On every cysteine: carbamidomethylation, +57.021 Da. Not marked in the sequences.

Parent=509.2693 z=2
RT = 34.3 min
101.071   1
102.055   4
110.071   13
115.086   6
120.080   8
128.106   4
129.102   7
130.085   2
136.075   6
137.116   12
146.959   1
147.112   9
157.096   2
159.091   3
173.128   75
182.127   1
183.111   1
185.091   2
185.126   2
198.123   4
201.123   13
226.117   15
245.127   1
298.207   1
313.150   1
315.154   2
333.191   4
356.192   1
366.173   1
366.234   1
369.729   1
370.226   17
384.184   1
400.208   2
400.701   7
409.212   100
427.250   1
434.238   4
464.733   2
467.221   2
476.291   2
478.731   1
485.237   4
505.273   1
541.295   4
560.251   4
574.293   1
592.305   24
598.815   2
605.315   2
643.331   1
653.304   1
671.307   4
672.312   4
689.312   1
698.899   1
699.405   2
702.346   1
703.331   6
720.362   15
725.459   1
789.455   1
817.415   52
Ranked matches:
1. SIPQSATWK, probability 99%
PTMs: none | Calculated mass: 1016.5291 Da | Share of listed intensity explained: 75% | Backbone bonds with an ion: 7 of 8 | Order not fixed by the main ion series: S1-I2
Identified fragments: y1 147.112, y2 333.191, y3 434.238, y4 505.273, y5 592.305, y6 720.362, y7 817.415, y7++ 409.212, b2 201.123, y1-H2O 129.102, y1-NH3 130.085, y5-H2O 574.293, y6-NH3 703.331, y7-H2O++ 400.208, y7-NH3++ 400.701, b2-H2O 183.111, a2 173.128, internal PQ-CO 198.123, internal PQ 226.117, internal PQS 313.150, internal PQSA 384.184, internal PQSAT 485.237, internal PQSATW 671.307, imm. Q 101.071, imm. W 159.091

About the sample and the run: The origin of the sample is Homo sapiens. Sample details: extract: whole proteome; method: triplex SILAC (light/medium/heavy), basic reversed-phase fractionation, Q Exactive; silac mix: light lenalidomide 1 uM, medium lenalidomide 10 uM, heavy DMSO; fraction: 22. Cleavage enzyme: trypsin. Ion dissociation was performed by HCD.